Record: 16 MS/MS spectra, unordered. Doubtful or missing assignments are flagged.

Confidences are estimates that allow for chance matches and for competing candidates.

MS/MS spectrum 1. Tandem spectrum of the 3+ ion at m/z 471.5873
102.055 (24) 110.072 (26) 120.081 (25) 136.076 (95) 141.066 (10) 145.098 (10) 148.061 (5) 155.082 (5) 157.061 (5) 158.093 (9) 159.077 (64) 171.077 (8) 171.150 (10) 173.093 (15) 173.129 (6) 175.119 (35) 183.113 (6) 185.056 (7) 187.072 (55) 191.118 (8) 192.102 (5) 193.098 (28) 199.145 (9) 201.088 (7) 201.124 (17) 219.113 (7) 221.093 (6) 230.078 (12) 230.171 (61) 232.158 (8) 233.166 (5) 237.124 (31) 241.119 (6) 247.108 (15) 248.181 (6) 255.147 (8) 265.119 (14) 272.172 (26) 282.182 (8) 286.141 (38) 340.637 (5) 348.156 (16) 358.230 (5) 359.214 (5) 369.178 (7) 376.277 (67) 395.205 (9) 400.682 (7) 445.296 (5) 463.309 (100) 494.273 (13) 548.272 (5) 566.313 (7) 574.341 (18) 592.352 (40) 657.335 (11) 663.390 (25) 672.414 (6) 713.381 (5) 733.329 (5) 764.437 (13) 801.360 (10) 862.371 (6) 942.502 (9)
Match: DAVVTYTAESK[TMT6plex] - high
Intensity explained: 66% | Protein: Solute carrier family 12 member 2 (SLC12A2, P55011) | Position in protein: 270-280 | Taxon: Homo sapiens
Interpreted peaks:
ion	m/z
y1	376.277
y2	463.309
y2 2+	232.158
y3	592.352
y4	663.390
y5	764.437
b2	187.072
b3	286.141
y2-H2O	445.296
y3-H2O	574.341
a2	159.077
internal TA-CO	145.098
internal TA-H2O	155.082
internal VV-CO	171.150
internal TA	173.093
internal VT-CO	173.129
internal VT-H2O	183.113
internal VV	199.145
internal AE	201.088
internal VT	201.124
internal TY-CO	237.124
internal TY-H2O	247.108
internal TY	265.119
Imm-E	102.055
Imm-Y	136.076
cleaved tag	230.171

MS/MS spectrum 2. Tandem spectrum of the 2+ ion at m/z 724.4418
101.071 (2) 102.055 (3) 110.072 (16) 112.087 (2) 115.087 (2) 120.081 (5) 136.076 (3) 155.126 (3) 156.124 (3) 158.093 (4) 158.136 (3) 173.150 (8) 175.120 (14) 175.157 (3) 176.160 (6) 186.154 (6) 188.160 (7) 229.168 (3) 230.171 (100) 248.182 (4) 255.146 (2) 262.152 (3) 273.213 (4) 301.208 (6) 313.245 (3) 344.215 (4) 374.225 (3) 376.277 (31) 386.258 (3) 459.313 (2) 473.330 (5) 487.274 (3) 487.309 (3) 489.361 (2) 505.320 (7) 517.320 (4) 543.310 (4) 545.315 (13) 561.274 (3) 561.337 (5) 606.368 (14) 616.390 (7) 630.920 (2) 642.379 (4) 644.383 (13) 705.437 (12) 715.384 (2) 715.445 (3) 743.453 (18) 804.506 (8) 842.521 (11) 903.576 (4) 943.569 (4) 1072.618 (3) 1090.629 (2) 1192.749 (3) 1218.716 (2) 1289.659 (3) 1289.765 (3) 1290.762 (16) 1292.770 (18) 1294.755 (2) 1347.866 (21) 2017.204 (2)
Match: [TMT6plex]-SK[Succinyl]VVVTEK[TMT6plex] - fairly high
Intensity explained: 54% | Protein: Nucleosome assembly protein 1-like 4 (NAP1L4, Q99733) | Position in protein: 139-146 | Taxon: Homo sapiens
Interpreted peaks:
ion	m/z
y1	376.277
y2	505.320
y3	606.368
y4	705.437
y5	804.506
y6	903.576
b2	545.315
b3	644.383
b4	743.453
b5	842.521
b6	943.569
b7	1072.618
y2-H2O	487.309
y4-H2O 2+	344.215
a2	517.320
a3	616.390
precursor-H2O 2+	715.445
Imm-E	102.055
cleaved tag	230.171

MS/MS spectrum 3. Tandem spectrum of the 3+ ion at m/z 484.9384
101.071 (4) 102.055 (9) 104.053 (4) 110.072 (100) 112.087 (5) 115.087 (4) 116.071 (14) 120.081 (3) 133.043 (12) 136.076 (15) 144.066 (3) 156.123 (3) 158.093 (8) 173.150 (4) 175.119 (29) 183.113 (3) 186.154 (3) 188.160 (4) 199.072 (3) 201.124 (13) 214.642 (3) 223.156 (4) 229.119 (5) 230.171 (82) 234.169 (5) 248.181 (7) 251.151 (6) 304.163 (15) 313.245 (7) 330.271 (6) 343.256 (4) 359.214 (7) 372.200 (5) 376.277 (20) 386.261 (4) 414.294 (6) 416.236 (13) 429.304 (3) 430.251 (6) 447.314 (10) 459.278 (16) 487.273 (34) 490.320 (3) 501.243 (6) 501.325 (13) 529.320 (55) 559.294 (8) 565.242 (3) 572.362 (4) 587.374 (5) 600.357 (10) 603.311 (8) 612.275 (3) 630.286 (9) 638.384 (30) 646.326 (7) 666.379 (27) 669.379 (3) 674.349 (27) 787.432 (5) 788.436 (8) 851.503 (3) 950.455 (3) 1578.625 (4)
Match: [TMT6plex]-AK[Succinyl]HLAAVEER - fairly high
Intensity explained: 59%
Interpreted peaks:
ion	m/z
y1	175.119
y2	304.163
y5	603.311
y6	674.349
y7	787.432
b2	529.320
b3	666.379
y1-NH3	158.093
a2	501.325
a3	638.384
internal VE-CO	201.124
internal HL-CO	223.156
internal VE	229.119
internal HL	251.151
Imm-E	102.055
Imm-H	110.072
Imm-R-NH3	112.087
cleaved tag	230.171

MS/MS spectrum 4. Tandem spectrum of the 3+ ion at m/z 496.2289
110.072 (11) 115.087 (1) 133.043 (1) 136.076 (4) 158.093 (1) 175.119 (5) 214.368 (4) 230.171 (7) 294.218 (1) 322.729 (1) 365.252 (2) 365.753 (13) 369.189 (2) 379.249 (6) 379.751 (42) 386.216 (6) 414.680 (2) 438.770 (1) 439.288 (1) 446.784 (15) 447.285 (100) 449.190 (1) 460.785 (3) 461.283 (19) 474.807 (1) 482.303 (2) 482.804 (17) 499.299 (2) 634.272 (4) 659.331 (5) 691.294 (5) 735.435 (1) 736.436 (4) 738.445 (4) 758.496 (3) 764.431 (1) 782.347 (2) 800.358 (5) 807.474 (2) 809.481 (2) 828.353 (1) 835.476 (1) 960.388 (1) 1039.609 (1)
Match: [TMT6plex]-C[Carbamidomethyl]EN[Deamidated]GHC[Carbamidomethyl]IPNR - fairly high
Intensity explained: 18% | Protein: Sortilin-related receptor (SORL1, Q92673) | Position in protein: 1376-1385 | Taxon: Homo sapiens
Interpreted peaks:
ion	m/z
y1	175.119
y3	386.216
y4	499.299
y5	659.331
b3	634.272
b4	691.294
b5	828.353
b5 2+	414.680
y1-NH3	158.093
y3-NH3	369.189
a5	800.358
Imm-H	110.072
Imm-C(cam)	133.043
cleaved tag	230.171

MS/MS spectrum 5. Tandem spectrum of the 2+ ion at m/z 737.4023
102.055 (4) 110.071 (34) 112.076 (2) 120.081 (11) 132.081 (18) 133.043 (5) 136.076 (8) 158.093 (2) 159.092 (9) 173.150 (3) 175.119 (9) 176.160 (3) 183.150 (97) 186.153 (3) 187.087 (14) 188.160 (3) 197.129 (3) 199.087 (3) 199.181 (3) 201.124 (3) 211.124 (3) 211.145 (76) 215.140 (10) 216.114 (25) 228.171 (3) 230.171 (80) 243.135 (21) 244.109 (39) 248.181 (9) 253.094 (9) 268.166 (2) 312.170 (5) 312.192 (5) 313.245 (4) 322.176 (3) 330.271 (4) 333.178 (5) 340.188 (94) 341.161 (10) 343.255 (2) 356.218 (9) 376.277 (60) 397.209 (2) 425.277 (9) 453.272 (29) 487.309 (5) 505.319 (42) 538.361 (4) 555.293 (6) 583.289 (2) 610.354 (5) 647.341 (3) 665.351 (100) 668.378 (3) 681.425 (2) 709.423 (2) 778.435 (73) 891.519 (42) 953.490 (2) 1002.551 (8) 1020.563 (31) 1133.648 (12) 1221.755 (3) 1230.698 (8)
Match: GWPLELLC[Carbamidomethyl]EK[TMT6plex] - medium; else GWPLELIC[Carbamidomethyl]EK[TMT6plex] - very low
These differ only by I and L, which have the same mass.
Interpreted peaks, assuming the first:
ion	m/z
y1	376.277
y2	505.319
y3	665.351
y4	778.435
y5	891.519
y6	1020.563
y7	1133.648
y8	1230.698
b2	244.109
b3	341.161
b5	583.289
y2-H2O	487.309
y3-H2O	647.341
y6-H2O	1002.551
a2	216.114
a5	555.293
internal PL-CO	183.150
internal PL	211.145
internal LE-CO	215.140
internal LE	243.135
internal PLE-H2O	322.176
internal PLE	340.188
internal LEL	356.218
internal PLEL	453.272
Imm-E	102.055
Imm-C(cam)	133.043
Imm-W	159.092
cleaved tag	230.171

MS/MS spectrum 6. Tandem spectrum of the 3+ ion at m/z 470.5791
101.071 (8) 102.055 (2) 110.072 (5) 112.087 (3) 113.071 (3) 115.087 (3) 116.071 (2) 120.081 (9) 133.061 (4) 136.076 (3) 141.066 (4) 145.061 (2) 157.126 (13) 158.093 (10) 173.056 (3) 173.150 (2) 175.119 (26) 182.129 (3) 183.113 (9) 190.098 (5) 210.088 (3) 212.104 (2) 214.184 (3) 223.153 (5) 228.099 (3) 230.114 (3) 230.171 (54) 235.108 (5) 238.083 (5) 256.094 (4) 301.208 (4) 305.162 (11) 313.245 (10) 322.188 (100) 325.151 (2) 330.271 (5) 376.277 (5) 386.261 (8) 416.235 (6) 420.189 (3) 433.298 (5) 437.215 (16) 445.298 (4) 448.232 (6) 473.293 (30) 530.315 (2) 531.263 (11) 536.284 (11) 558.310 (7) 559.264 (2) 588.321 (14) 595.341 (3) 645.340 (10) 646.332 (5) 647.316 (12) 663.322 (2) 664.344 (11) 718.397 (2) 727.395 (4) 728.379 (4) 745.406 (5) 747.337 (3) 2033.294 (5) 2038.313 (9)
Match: DK[TMT6plex]DGTQVDFR - high
Intensity explained: 65% | Protein: RNA-binding protein 6 (RBM6, P78332) | Position in protein: 227-236 | Taxon: Homo sapiens
Interpreted peaks:
ion	m/z
y1	175.119
y2	322.188
y3	437.215
y4	536.284
y5	664.344
b2	473.293
b3	588.321
b4	645.340
y1-NH3	158.093
y2-NH3	305.162
y3-NH3	420.189
y5-H2O	646.332
y5-NH3	647.316
b5-H2O	728.379
a2	445.298
internal DG-CO	145.061
internal DG	173.056
internal TQ-H2O	212.104
internal TQ	230.114
internal K[TMT6plex]DG	530.315
Imm-Q	101.071
Imm-R-NH3	112.087
Imm-F	120.081
cleaved tag	230.171

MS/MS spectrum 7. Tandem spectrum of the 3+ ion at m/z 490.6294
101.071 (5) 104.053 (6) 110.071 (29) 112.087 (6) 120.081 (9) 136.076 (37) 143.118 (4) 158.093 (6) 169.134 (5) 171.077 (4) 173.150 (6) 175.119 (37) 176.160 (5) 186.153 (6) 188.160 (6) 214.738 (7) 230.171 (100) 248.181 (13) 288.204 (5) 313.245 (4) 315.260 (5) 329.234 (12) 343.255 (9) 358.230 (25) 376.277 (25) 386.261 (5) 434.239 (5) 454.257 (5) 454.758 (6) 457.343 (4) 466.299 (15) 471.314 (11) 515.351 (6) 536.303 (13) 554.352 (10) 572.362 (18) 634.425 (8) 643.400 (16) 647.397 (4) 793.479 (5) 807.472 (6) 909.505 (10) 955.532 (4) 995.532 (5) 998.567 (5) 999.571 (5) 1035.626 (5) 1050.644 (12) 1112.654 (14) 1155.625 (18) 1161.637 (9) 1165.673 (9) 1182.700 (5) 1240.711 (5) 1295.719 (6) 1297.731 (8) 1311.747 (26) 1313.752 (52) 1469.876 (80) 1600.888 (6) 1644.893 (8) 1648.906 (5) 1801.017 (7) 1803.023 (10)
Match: [TMT6plex]-QLTAYMK[TMT6plex]R selected as M+1 - high
Intensity explained: 36% | Protein: Cytoplasmic dynein 1 heavy chain 1 (DYNC1H1, Q14204) | Position in protein: 657-664 | Taxon: Homo sapiens
Interpreted peaks:
ion	m/z
y1	175.119
y6	998.567
b1	358.230
b2	471.314
b3	572.362
b4	643.400
y1-NH3	158.093
y2-NH3	515.351
b3-H2O	554.352
Imm-Q	101.071
Imm-M	104.053
Imm-R-NH3	112.087
Imm-Y	136.076
cleaved tag	230.171
y6 isotope	999.571

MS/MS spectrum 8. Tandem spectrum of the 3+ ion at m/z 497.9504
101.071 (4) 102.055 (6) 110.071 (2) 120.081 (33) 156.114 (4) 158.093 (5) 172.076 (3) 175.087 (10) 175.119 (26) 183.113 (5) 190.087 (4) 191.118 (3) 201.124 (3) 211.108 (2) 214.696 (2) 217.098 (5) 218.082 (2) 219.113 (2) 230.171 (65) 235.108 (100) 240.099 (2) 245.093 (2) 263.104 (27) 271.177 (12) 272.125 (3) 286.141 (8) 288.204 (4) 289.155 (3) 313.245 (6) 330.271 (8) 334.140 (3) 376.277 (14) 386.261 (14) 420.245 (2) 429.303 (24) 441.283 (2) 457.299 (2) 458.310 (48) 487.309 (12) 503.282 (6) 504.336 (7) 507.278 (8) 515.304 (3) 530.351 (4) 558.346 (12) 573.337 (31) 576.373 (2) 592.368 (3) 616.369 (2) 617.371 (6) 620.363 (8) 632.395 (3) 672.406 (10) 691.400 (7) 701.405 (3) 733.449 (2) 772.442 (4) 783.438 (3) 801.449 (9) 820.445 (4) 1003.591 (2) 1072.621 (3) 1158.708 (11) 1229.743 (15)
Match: DFAK[TMT6plex]EVDGLLR - high
Intensity explained: 76% | Protein: DnaJ homolog subfamily C member 10 (DNAJC10, Q8IXB1) | Position in protein: 170-180 | Taxon: Homo sapiens
Interpreted peaks:
ion	m/z
y1	175.119
y2	288.204
y4	458.310
y5	573.337
y6	672.406
y7	801.449
y8	1158.708
y9	1229.743
b2	263.104
b3	334.140
b4	691.400
b5	820.445
y1-NH3	158.093
y2-NH3	271.177
y4-NH3	441.283
y7-H2O	783.438
b2-H2O	245.093
a2	235.108
internal FA-CO	191.118
internal FA	219.113
internal VDG	272.125
internal DGL	286.141
internal AK[TMT6plex]	429.303
internal K[TMT6plex]E	487.309
internal AK[TMT6plex]E	558.346
internal FAK[TMT6plex]	576.373
internal K[TMT6plex]EVD	701.405
Imm-E	102.055
Imm-F	120.081
cleaved tag	230.171

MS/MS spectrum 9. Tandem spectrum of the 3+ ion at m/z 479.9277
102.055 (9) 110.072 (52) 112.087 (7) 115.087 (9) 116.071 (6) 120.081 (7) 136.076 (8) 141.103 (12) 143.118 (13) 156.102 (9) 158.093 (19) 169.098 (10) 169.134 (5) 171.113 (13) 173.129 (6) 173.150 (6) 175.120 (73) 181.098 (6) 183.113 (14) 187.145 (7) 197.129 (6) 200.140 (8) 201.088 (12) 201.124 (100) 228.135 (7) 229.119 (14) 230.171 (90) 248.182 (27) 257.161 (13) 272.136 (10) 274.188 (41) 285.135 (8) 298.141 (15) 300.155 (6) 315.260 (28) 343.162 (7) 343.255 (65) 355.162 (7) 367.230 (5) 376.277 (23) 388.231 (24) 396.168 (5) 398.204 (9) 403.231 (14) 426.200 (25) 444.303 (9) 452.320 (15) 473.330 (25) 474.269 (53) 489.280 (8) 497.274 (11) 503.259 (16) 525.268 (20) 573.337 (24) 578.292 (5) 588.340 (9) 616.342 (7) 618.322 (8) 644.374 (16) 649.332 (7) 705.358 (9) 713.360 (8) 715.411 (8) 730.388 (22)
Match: VPAEGAPTAAVAEVR - high
Intensity explained: 33% | Protein: RNA polymerase II subunit A C-terminal domain phosphatase (CTDP1, Q9Y5B0) | Position in protein: 9-23 | Taxon: Homo sapiens
Interpreted peaks:
ion	m/z
y1	175.120
y2	274.188
y3	403.231
y4	474.269
y5	573.337
y6	644.374
y7	715.411
b2	197.129
b6	525.268
y1-NH3	158.093
y2-NH3	257.161
b8-H2O	705.358
a2	169.134
a6	497.274
internal PAE	298.141
internal VAE	300.155
internal PAEG	355.162
internal PAEGA	426.200
Imm-E	102.055
Imm-R-NH3	112.087

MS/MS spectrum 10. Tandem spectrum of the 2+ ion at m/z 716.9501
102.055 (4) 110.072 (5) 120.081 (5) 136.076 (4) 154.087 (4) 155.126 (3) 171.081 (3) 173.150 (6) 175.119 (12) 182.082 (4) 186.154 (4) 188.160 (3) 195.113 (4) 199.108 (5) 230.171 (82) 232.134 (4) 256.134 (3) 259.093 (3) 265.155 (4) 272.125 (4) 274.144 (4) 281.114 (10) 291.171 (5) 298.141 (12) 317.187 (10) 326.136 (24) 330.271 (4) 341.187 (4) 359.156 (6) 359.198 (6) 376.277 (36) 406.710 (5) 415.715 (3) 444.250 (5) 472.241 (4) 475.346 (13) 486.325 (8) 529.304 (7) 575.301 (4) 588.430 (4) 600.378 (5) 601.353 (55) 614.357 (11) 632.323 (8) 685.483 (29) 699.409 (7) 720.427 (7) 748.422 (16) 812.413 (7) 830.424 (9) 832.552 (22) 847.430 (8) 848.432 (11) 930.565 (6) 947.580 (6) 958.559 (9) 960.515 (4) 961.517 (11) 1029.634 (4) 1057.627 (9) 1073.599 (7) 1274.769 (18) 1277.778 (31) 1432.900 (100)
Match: K[TMT6plex]QDFPLVK[TMT6plex] - medium; else [TMT6plex]-KQDFPLVK[TMT6plex] - very low
The site of the modification is ambiguous.
Protein: V-type proton ATPase subunit E 1 (ATP6V1E1, P36543) | Position in protein: 138-145 | Taxon: Homo sapiens
Interpreted peaks, assuming the first:
ion	m/z
y1	376.277
y2	475.346
y3	588.430
y4	685.483
y5	832.552
y6	947.580
b2	486.325
b3	601.353
b4	748.422
b6	958.559
b7	1057.627
a1	330.271
a4	720.427
a6	930.565
a7	1029.634
precursor	1432.900
Imm-F	120.081
cleaved tag	230.171

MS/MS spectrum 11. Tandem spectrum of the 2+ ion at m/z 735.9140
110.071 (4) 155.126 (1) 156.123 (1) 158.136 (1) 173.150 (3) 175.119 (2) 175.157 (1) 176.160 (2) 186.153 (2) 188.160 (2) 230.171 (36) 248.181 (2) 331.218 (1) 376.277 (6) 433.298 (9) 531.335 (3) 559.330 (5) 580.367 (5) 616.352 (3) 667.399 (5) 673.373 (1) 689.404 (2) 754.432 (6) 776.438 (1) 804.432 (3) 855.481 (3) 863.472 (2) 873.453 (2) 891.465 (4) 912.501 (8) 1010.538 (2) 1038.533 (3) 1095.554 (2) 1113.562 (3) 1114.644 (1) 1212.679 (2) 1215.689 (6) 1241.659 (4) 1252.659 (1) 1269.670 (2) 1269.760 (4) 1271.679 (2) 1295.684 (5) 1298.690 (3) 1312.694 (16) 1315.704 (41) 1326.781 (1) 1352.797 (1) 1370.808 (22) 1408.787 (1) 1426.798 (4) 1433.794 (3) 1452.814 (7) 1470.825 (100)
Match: [TMT6plex]-TK[Succinyl]GTSSFGK[TMT6plex] - fairly high
Intensity explained: 57% | Protein: Large ribosomal subunit protein eL37 (RPL37, P61927) | Position in protein: 2-10 | Taxon: Homo sapiens
Interpreted peaks:
ion	m/z
y1	376.277
y2	433.298
y3	580.367
y4	667.399
y5	754.432
y6	855.481
y7	912.501
b1	331.218
b2	559.330
b3	616.352
b5	804.432
b6	891.465
b7	1038.533
b8	1095.554
b6-H2O	873.453
a2	531.335
a5	776.438
a6	863.472
a7	1010.538
precursor	1470.825
cleaved tag	230.171

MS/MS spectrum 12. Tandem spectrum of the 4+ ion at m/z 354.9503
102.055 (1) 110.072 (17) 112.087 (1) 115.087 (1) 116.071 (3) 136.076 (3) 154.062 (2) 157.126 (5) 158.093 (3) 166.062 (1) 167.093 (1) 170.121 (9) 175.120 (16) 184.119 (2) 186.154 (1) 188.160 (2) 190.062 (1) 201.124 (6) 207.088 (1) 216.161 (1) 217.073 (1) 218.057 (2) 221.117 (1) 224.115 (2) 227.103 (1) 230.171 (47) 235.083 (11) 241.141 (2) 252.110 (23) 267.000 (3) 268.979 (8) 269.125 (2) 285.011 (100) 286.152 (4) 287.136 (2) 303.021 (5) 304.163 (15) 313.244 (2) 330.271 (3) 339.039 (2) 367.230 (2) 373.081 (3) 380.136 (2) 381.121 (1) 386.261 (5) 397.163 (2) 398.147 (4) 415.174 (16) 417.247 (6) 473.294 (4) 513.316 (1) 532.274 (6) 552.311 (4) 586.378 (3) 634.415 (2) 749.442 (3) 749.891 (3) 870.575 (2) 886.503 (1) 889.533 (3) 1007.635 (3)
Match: NHYLK[TMT6plex]DIER - high
Intensity explained: 49% | Protein: Long-chain-fatty-acid--CoA ligase 4 (ACSL4, O60488) | Position in protein: 698-706 | Taxon: Homo sapiens
Interpreted peaks:
ion	m/z
y1	175.120
y2	304.163
y3	417.247
y4	532.274
y5	889.533
b2	252.110
b3	415.174
y1-NH3	158.093
y2-H2O	286.152
y2-NH3	287.136
b2-NH3	235.083
b3-H2O	397.163
b3-NH3	398.147
a2	224.115
internal LK[TMT6plex]D	586.378
internal YLK[TMT6plex]	634.415
internal YLK[TMT6plex]D	749.442
Imm-E	102.055
Imm-H	110.072
Imm-R-NH3	112.087
Imm-Y	136.076
cleaved tag	230.171

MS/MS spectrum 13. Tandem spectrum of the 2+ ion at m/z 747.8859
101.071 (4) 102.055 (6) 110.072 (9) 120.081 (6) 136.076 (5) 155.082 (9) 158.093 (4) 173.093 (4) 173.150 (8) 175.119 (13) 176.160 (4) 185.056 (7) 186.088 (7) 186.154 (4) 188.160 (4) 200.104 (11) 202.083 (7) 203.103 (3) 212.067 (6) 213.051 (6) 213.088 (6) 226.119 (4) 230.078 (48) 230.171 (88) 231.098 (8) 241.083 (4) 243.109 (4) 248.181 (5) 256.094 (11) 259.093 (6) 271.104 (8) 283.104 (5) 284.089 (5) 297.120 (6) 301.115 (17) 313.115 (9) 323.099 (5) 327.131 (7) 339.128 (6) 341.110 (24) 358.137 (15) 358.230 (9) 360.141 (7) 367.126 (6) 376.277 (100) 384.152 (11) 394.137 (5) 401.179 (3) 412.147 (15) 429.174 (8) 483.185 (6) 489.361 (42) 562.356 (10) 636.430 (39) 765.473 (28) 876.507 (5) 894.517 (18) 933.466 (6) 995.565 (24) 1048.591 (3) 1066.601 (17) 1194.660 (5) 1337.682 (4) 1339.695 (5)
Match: DNAGAATEEFIK[TMT6plex] - high
Intensity explained: 78% | Protein: Fructose-bisphosphate aldolase C (ALDOC, P09972) | Position in protein: 319-330 | Taxon: Homo sapiens
Interpreted peaks:
ion	m/z
y1	376.277
y2	489.361
y3	636.430
y4	765.473
y5	894.517
y6	995.565
y7	1066.601
y9	1194.660
b2	230.078
b3	301.115
b4	358.137
b5	429.174
y5-H2O	876.507
y7-H2O	1048.591
b2-H2O	212.067
b2-NH3	213.051
b3-H2O	283.104
b3-NH3	284.089
b4-NH3	341.110
b5-NH3	412.147
b6-NH3	483.185
a2	202.083
a5	401.179
internal AT-H2O	155.082
internal NA-CO	158.093
internal AT	173.093
internal NA	186.088
internal AGA	200.104
internal TE-CO	203.103
internal TE-H2O	213.088
internal TE	231.098
internal EE-H2O	241.083
internal NAG	243.109
internal EE	259.093
internal TEE	360.141
Imm-E	102.055
Imm-F	120.081
cleaved tag	230.171

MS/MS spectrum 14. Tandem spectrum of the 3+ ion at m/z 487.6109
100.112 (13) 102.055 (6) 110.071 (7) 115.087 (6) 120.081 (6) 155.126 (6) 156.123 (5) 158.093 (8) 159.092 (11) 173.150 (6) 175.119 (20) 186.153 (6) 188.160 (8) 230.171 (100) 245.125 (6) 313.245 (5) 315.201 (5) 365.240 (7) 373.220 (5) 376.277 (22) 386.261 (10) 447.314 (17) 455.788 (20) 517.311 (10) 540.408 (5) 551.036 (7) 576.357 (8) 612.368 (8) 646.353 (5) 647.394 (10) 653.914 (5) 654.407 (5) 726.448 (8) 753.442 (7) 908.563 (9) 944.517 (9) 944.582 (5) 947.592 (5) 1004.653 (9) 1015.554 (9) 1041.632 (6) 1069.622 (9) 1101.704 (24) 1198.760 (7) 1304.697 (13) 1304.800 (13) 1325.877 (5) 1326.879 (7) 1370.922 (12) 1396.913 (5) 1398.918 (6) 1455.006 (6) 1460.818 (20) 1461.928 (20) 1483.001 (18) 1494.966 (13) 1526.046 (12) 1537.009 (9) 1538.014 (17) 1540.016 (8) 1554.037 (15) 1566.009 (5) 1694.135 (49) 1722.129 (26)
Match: [TMT6plex]-KRDWEAIASR - low; else K[TMT6plex]RDWEAIASR - low
The site of the modification is ambiguous.
Protein: YLP motif-containing protein 1 (YLPM1, P49750) | Position in protein: 2067-2076 | Taxon: Homo sapiens
Interpreted peaks, assuming the first:
ion	m/z
y1	175.119
y5	517.311
y6	646.353
b3 2+	315.201
b5	944.517
b6	1015.554
y1-NH3	158.093
y2-NH3	245.125
b3-NH3	612.368
precursor	1460.818
Imm-E	102.055
Imm-W	159.092
cleaved tag	230.171

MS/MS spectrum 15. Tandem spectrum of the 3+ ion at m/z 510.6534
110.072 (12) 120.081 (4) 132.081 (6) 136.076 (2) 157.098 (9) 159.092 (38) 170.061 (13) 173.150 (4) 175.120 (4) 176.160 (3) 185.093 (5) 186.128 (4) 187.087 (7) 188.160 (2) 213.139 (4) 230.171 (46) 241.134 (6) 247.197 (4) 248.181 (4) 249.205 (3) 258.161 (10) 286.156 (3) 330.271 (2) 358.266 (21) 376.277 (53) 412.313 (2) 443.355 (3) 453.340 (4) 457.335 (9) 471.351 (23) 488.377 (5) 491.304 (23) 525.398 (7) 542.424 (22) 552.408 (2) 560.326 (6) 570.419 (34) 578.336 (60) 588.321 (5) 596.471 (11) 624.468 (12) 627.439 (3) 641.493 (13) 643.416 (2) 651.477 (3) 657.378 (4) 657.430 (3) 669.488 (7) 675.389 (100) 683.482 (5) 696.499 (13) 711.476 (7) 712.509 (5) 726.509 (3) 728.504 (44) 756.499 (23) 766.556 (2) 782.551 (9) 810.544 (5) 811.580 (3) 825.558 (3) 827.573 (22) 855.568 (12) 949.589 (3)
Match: K[TMT6plex]LVWVPSDK[TMT6plex] - fairly high; else [TMT6plex]-KLVWVPSDK[TMT6plex] - very low
The site of the modification is ambiguous.
Intensity explained: 72% | Protein: Myosin-9 (MYH9, P35579) | Position in protein: 30-38 | Taxon: Homo sapiens
Interpreted peaks, assuming the first:
ion	m/z
y1	376.277
y2	491.304
y3	578.336
y4	675.389
b2	471.351
b3	570.419
b4	756.499
b5	855.568
y1-H2O	358.266
y3-H2O	560.326
y4-H2O	657.378
b2-H2O	453.340
b3-H2O	552.408
a1	330.271
a2	443.355
a3	542.424
a4	728.504
a5	827.573
internal PS-CO	157.098
internal PS	185.093
internal VW-CO	258.161
internal VW	286.156
Imm-W	159.092
cleaved tag	230.171

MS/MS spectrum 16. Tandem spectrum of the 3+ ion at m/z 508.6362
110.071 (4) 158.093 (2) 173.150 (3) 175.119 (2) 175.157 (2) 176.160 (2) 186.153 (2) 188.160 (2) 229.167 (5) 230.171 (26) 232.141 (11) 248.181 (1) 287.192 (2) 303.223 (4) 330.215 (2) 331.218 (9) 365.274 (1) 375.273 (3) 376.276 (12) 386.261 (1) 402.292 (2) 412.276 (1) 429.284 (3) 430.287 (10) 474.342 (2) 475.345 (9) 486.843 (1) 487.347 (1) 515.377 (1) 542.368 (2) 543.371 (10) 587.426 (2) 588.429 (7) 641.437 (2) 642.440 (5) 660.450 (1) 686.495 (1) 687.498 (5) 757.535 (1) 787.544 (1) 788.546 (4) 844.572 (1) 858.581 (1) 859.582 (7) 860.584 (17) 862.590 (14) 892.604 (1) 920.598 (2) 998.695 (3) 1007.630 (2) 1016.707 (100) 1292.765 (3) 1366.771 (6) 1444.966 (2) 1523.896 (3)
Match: [TMT6plex]-GK[TMT6plex]LYSLGN[Deamidated]GR - medium
Interpreted peaks:
ion	m/z
y1	175.119
y2	232.141
b1	287.192
b3	757.535
b4	920.598
b5	1007.630
b8	1292.765
y1-NH3	158.093
a4	892.604
precursor	1523.896
cleaved tag	230.171

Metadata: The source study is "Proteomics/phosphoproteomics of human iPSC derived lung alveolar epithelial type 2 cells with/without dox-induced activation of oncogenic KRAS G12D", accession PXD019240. The sample under study is from Homo sapiens. Digest: trypsin. MS instrument: Q Exactive HF-X. These are deconvoluted peaks, so an ion of higher charge, the precursor included, can appear at its 1+ m/z.